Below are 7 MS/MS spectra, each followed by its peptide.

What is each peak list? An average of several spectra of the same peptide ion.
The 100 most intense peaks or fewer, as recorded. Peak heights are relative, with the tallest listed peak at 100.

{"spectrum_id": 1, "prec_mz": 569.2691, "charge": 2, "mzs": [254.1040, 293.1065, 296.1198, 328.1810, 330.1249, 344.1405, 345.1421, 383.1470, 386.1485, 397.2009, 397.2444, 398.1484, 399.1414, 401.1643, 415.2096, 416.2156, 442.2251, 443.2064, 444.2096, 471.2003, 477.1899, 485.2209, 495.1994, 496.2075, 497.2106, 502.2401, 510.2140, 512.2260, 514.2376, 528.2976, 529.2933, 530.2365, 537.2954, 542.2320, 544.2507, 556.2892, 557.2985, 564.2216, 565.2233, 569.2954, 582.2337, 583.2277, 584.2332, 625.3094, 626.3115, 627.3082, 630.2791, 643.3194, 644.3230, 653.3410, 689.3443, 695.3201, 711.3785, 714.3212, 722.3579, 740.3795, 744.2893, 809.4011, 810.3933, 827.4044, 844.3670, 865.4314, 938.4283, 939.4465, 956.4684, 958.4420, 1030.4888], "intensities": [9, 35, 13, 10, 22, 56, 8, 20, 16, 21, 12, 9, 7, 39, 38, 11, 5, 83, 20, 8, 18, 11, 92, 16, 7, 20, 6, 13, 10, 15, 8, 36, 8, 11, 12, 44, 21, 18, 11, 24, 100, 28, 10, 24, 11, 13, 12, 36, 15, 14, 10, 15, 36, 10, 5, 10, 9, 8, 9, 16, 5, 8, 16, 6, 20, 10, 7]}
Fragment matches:
293.1065  y2-H2O
328.1810  DVI internal
330.1249  DDV internal
344.1405  b3
345.1421  b3 isotope
397.2444  VISP internal
398.1484  y3
401.1643  SPSE internal
415.2096  a4
416.2156  a4 isotope
443.2064  b4
444.2096  b4 isotope
477.1899  y4-H2O
495.1994  y4
496.2075  y4 isotope
497.2106  y4 2nd isotope
528.2976  a5
529.2933  a5 isotope
556.2892  b5
557.2985  b5 isotope
564.2216  y5-H2O
565.2233  y5-H2O isotope
582.2337  y5
583.2277  y5 isotope
584.2332  y5 2nd isotope
625.3094  b6-H2O
626.3115  b6-H2O isotope
643.3194  b6
644.3230  b6 isotope
695.3201  y6
722.3579  b7-H2O
740.3795  b7
809.4011  b8-H2O
827.4044  b8
938.4283  b9-H2O
939.4465  b9-H2O isotope
Match: IDDVISPSEY
Confidence in the match: secure, 99%
Not ruled out: n/a

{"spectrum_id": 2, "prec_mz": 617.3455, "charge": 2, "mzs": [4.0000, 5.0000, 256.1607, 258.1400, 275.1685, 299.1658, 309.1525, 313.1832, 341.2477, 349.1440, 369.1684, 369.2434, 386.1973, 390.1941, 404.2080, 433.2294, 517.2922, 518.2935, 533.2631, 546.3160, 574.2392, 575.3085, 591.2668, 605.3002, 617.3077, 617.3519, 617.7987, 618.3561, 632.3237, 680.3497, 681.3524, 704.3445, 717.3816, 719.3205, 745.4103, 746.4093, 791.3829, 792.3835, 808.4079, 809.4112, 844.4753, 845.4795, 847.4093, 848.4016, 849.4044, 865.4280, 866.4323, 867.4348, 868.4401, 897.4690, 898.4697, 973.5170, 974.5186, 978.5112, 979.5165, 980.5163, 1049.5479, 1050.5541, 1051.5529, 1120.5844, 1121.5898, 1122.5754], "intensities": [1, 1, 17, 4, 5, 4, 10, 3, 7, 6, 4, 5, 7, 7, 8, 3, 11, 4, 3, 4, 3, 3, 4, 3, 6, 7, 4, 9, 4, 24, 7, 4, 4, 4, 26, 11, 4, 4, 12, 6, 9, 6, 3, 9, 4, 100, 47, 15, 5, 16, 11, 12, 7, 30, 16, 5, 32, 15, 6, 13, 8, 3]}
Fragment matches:
256.1607  b3
258.1400  y2-NH3
275.1685  y2
299.1658  IGQ internal
313.1832  AAIG internal
341.2477  a4
349.1440  GQY internal
369.2434  b4
386.1973  y3-H2O
404.2080  y3
517.2922  y4
518.2935  y4 isotope
680.3497  y5
681.3524  y5 isotope
717.3816  b7
791.3829  y6-NH3
792.3835  y6-NH3 isotope
808.4079  y6
809.4112  y6 isotope
848.4016  y7-NH3
849.4044  y7-NH3 isotope
865.4280  y7
866.4323  y7 isotope
867.4348  y7 2nd isotope
868.4401  y7 3rd isotope
978.5112  y8
979.5165  y8 isotope
980.5163  y8 2nd isotope
1049.5479  y9
1050.5541  y9 isotope
1051.5529  y9 2nd isotope
1120.5844  y10
1121.5898  y10 isotope
1122.5754  y10 2nd isotope
Match: LAAIGQYLEQK
Confidence in the match: secure, 99%
Not ruled out: n/a

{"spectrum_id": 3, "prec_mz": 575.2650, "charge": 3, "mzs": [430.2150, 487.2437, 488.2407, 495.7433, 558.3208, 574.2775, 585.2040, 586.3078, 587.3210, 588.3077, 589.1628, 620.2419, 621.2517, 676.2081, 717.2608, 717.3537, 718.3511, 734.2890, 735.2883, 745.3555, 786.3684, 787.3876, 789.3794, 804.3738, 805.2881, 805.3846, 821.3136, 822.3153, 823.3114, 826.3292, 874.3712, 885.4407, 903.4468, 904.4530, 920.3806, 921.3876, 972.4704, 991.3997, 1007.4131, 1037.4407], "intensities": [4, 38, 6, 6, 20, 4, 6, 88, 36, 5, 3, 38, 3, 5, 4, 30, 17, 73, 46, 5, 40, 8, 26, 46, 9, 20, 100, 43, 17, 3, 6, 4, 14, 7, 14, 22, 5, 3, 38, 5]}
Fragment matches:
487.2437  b5
488.2407  b5 isotope
495.7433  b10 2+
558.3208  a6
586.3078  b6
587.3210  b6 isotope
620.2419  y5
621.2517  y5 isotope
717.2608  y6-NH3
717.3537  b7
718.3511  b7 isotope
734.2890  y6
735.2883  y6 isotope
786.3684  b8-H2O
804.3738  b8
805.3846  b8 isotope
821.3136  y7
822.3153  y7 isotope
823.3114  y7 2nd isotope
885.4407  b9-H2O
903.4468  b9
904.4530  b9 isotope
920.3806  y8
972.4704  b10-H2O
1007.4131  y9
Match: KTGAEVMSVSNDDENK
Confidence in the match: probable, 90%
Not ruled out: n/a

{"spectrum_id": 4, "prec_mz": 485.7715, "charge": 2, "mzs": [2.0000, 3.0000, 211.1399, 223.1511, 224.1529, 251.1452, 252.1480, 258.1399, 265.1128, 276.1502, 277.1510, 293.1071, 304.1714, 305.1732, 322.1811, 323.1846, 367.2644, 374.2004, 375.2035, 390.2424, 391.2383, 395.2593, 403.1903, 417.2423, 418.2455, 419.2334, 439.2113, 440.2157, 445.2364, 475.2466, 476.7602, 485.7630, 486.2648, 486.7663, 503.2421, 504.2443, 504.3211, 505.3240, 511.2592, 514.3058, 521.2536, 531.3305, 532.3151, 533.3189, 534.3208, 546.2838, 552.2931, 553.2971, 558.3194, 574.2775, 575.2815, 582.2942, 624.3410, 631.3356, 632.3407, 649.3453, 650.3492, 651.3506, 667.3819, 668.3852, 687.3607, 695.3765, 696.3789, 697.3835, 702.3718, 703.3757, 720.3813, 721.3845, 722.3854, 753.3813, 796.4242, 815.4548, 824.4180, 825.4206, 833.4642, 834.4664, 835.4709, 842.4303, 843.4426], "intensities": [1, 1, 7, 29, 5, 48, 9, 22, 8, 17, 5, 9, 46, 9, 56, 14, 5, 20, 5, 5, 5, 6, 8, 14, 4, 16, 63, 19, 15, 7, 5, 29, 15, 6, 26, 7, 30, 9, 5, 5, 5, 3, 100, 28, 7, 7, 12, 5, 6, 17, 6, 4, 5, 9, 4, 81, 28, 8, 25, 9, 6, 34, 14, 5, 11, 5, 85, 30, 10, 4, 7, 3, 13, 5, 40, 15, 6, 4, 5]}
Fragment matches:
211.1399  PI internal
223.1511  a2
224.1529  a2 isotope
251.1452  b2
252.1480  b2 isotope
258.1399  y2-H2O
265.1128  YE-CO internal
276.1502  y2
277.1510  IY internal
293.1071  YE internal
304.1714  b3-H2O
305.1732  b3-H2O isotope
322.1811  b3
323.1846  b3 isotope
374.2004  PIY internal
375.2035  PIY internal isotope
391.2383  a4
395.2593  LAPI internal
419.2334  b4
439.2113  y3
440.2157  y3 isotope
445.2364  APIY internal
476.7602  parent-H2O 2+
485.7630  parent 2+
486.2648  parent 2+ isotope
486.7663  parent 2+ 2nd isotope
503.2421  PIYE internal
504.2443  PIYE internal isotope
504.3211  a5
505.3240  a5 isotope
514.3058  b5-H2O
532.3151  b5
533.3189  b5 isotope
534.3208  b5 2nd isotope
552.2931  y4
553.2971  y4 isotope
631.3356  y5-H2O
632.3407  y5-H2O isotope
649.3453  y5
650.3492  y5 isotope
651.3506  y5 2nd isotope
667.3819  a6
668.3852  a6 isotope
695.3765  b6
696.3789  b6 isotope
697.3835  b6 2nd isotope
702.3718  y6-H2O
703.3757  y6-H2O isotope
720.3813  y6
721.3845  y6 isotope
722.3854  y6 2nd isotope
796.4242  a7
815.4548  y7-H2O
824.4180  b7
825.4206  b7 isotope
833.4642  y7
834.4664  y7 isotope
835.4709  y7 2nd isotope
Match: HLAPIYEK
Confidence in the match: secure, 99%
Not ruled out: n/a

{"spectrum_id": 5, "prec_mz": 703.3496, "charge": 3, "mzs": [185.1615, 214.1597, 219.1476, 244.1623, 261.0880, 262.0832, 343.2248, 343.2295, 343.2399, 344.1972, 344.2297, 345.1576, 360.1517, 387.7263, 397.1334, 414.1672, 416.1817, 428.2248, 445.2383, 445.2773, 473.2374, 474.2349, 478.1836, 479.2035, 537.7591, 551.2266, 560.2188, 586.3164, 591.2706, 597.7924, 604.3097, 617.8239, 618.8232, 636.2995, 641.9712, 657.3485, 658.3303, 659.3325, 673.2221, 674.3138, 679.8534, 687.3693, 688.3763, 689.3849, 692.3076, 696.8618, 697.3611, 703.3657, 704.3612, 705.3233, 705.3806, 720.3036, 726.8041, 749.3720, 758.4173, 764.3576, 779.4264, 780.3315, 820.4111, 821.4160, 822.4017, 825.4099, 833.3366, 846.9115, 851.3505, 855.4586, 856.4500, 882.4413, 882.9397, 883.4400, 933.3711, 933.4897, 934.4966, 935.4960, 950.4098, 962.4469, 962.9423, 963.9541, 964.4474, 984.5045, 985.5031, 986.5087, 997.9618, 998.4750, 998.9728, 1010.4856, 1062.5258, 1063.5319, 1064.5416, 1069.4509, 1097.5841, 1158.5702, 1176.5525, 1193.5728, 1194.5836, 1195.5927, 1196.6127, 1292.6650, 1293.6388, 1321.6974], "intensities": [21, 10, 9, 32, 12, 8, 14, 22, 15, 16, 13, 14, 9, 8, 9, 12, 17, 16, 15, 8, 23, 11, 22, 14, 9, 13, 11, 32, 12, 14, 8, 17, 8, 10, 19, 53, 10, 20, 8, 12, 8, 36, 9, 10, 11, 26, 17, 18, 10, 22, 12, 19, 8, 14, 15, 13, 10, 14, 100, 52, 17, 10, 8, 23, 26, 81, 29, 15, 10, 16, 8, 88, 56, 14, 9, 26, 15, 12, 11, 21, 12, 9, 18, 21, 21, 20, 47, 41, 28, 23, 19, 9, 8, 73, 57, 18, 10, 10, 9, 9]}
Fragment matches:
344.1972  y7 2+
345.1576  b3
416.1817  b4
428.2248  y9 2+
617.8239  y12 2+
641.9712  y18 3+
687.3693  y7
688.3763  y7 isotope
696.8618  y14 2+
697.3611  y14 2+ isotope
758.4173  y8
846.9115  b16 2+
855.4586  y9
856.4500  y9 isotope
882.4413  y17 2+
882.9397  y17 2+ isotope
883.4400  y17 2+ 2nd isotope
962.4469  y18 2+
962.9423  y18 2+ isotope
984.5045  y10
985.5031  y10 isotope
986.5087  y10 2nd isotope
997.9618  y19 2+
998.4750  y19 2+ isotope
998.9728  y19 2+ 2nd isotope
1097.5841  y11
1321.6974  y13
Match: LAC[Carbamidomethyl]ANWASHLEPAAAEGLAR
Confidence in the match: secure, 99%
Not ruled out: n/a

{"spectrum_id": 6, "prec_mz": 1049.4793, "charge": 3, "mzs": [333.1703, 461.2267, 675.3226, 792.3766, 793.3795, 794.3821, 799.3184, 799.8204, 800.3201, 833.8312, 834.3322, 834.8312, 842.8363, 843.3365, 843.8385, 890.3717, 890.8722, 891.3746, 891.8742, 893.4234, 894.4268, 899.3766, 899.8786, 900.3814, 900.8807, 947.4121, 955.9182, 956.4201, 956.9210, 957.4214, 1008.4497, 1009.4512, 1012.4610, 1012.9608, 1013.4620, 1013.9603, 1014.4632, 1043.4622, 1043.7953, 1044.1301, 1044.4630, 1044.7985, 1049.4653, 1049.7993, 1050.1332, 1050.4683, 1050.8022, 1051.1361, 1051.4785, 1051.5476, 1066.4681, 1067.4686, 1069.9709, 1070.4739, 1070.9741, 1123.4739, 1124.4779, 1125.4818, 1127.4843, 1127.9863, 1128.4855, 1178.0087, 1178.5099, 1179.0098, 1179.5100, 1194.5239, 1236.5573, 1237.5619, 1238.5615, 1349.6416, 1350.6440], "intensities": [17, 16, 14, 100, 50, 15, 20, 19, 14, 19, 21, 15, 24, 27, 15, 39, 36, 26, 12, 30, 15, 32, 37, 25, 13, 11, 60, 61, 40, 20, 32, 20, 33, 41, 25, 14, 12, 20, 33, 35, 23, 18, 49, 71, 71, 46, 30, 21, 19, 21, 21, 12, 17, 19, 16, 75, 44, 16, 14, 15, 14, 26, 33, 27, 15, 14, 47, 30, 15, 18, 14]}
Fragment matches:
333.1703  y3
461.2267  y4
675.3226  y12 2+
792.3766  y7
793.3795  y7 isotope
794.3821  y7 2nd isotope
799.3184  b13 2+
799.8204  b13 2+ isotope
800.3201  b13 2+ 2nd isotope
833.8312  b14-H2O 2+
834.3322  b14-H2O 2+ isotope
834.8312  b14-H2O 2+ 2nd isotope
842.8363  b14 2+
843.3365  b14 2+ isotope
843.8385  b14 2+ 2nd isotope
890.3717  b15-H2O 2+
890.8722  b15-H2O 2+ isotope
891.3746  b15-H2O 2+ 2nd isotope
891.8742  b15-H2O 2+ 3rd isotope
893.4234  y8
894.4268  y8 isotope
899.3766  b15 2+
899.8786  b15 2+ isotope
900.3814  b15 2+ 2nd isotope
900.8807  b15 2+ 3rd isotope
947.4121  b16-NH3 2+
955.9182  b16 2+
956.4201  b16 2+ isotope
956.9210  b16 2+ 2nd isotope
957.4214  b16 2+ 3rd isotope
1008.4497  y9
1009.4512  y9 isotope
1012.4610  b17 2+
1012.9608  b17 2+ isotope
1013.4620  b17 2+ 2nd isotope
1013.9603  b17 2+ 3rd isotope
1043.4622  parent-H2O 3+
1043.7953  parent-H2O 3+ isotope
1044.1301  parent-H2O 3+ 2nd isotope
1044.4630  parent-H2O 3+ 3rd isotope
1049.4653  parent 3+
1049.7993  parent 3+ isotope
1050.1332  parent 3+ 2nd isotope
1050.4683  parent 3+ 3rd isotope
1066.4681  b8
1067.4686  b8 isotope
1069.9709  b18 2+
1070.4739  b18 2+ isotope
1070.9741  b18 2+ 2nd isotope
1123.4739  y10
1124.4779  y10 isotope
1125.4818  y10 2nd isotope
1127.4843  b19 2+
1127.9863  b19 2+ isotope
1128.4855  b19 2+ 2nd isotope
1178.0087  b20 2+
1178.5099  b20 2+ isotope
1179.0098  b20 2+ 2nd isotope
1179.5100  b20 2+ 3rd isotope
1194.5239  b9
1236.5573  y11
1237.5619  y11 isotope
1238.5615  y11 2nd isotope
1349.6416  y12
1350.6440  y12 isotope
Match: LFFHDC[Carbamidomethyl]FVQGC[Carbamidomethyl]DASLLLDDTPSFQGEK
Confidence in the match: probable, 90%
Not ruled out: n/a

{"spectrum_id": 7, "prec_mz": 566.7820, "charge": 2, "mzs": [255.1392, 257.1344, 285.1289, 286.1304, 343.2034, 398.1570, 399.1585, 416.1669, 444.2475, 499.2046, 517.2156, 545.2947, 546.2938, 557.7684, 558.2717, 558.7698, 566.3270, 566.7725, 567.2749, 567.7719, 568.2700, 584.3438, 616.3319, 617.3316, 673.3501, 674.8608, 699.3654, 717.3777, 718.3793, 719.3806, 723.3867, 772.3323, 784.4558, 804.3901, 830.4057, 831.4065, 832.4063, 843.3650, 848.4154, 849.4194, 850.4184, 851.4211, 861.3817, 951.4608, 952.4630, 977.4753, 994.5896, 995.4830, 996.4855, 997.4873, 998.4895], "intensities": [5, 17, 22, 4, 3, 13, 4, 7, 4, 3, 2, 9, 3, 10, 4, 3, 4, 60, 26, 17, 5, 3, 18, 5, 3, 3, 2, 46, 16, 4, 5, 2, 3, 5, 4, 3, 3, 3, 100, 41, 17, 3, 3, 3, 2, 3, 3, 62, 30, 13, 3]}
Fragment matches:
255.1392  y2-NH3
257.1344  a2
285.1289  b2
286.1304  b2 isotope
343.2034  y3
398.1570  b3-H2O
399.1585  b3-H2O isotope
416.1669  b3
444.2475  y4
499.2046  b4-H2O
517.2156  b4
545.2947  y5
546.2938  y5 isotope
557.7684  parent-H2O 2+
558.2717  parent-H2O 2+ isotope
558.7698  parent-H2O 2+ 2nd isotope
566.7725  parent 2+
567.2749  parent 2+ isotope
567.7719  parent 2+ 2nd isotope
568.2700  parent 2+ 3rd isotope
616.3319  y6
617.3316  y6 isotope
699.3654  y7-H2O
717.3777  y7
718.3793  y7 isotope
719.3806  y7 2nd isotope
772.3323  b7-H2O
830.4057  y8-H2O
831.4065  y8-H2O isotope
843.3650  b8-H2O
848.4154  y8
849.4194  y8 isotope
850.4184  y8 2nd isotope
851.4211  y8 3rd isotope
861.3817  b8
977.4753  y9-H2O
995.4830  y9
996.4855  y9 isotope
997.4873  y9 2nd isotope
998.4895  y9 3rd isotope
Match: HFMTATTAPR
Confidence in the match: secure, 99%
Not ruled out: n/a

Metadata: Sampled organism(s): Zea mays. Frag. method: CID.